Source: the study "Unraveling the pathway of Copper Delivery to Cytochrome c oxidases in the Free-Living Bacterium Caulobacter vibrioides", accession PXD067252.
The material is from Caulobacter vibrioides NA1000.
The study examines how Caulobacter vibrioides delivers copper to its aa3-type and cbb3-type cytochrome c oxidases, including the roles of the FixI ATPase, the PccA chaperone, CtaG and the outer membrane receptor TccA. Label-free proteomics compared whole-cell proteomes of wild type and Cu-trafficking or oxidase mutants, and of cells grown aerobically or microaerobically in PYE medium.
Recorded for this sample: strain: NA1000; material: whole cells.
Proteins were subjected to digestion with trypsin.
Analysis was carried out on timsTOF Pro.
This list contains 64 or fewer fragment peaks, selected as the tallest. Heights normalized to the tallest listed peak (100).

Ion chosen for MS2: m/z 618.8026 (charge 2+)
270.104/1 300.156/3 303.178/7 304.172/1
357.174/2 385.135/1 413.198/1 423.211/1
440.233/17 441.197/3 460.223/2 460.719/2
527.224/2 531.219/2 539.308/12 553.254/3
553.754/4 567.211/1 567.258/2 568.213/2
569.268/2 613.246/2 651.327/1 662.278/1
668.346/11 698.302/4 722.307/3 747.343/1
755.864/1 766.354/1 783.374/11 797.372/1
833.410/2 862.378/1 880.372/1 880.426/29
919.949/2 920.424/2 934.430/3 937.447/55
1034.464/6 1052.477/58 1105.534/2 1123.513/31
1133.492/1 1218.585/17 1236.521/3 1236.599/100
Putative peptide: LADGPDEVHQR 0.99
Modifications: none | Elemental formula: C51H81N17O19 | Calculated mass: 1235.5895 Da | Error: +1.0 ppm | Intensity explained: 88% | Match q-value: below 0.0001 | From protein: Acyl-CoA dehydrogenase (CCNA_00726, A0A0H3C5E8) | Residues: 394-404 | Species: Caulobacter vibrioides | Residues the ladder does not order: Q10-R11
Assignments: 300.156: b3, 303.178: y2, 357.174: b4, 385.135: internal-DGPD, 423.211: y3-NH3, 440.233: y3, 441.197: internal-PDEV, 460.223: y8-H2O++, 460.719: y8-NH3++, 539.308: y4, 553.254: y10-H2O++, 553.754: y10-NH3++, 569.268: b6, 651.327: y5-NH3, 668.346: y5, 698.302: b7, 766.354: y6-NH3, 783.374: y6, 797.372: b8, 880.426: y7, 920.424: y8-NH3, 934.430: b9, 937.447: y8, 1034.464: y9-H2O, 1052.477: y9, 1123.513: y10, 1236.599: p